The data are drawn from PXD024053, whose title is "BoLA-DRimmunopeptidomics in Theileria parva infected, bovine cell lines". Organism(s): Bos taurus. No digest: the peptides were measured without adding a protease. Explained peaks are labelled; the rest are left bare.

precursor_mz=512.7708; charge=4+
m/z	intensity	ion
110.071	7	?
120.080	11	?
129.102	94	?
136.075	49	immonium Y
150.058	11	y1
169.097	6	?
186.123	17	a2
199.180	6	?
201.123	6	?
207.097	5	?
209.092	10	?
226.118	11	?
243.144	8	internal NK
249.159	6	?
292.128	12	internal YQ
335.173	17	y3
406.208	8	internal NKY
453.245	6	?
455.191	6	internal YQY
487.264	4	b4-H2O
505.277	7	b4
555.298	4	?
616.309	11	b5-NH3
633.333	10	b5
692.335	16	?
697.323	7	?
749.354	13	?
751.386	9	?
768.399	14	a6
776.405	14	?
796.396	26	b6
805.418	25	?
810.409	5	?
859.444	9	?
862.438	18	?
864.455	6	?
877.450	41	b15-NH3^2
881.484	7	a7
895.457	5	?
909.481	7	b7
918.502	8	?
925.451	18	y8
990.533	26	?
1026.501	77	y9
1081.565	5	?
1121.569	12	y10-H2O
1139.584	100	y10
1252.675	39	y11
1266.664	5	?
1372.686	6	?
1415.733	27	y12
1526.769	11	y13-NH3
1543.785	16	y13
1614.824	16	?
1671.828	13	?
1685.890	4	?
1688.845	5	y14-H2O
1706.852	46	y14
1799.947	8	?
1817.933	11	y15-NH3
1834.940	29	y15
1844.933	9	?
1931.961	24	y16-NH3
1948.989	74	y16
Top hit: VNKYQYLLTGRVYDGKM - confident
Formula: C93H146N24O26S; Calculated mass: 2047.0561 Da; Backbone bonds with an ion: 11 of 16; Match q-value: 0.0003; Neutral mass: 2047.054 Da; Stretches of unproven order: G10-D14, G15-K16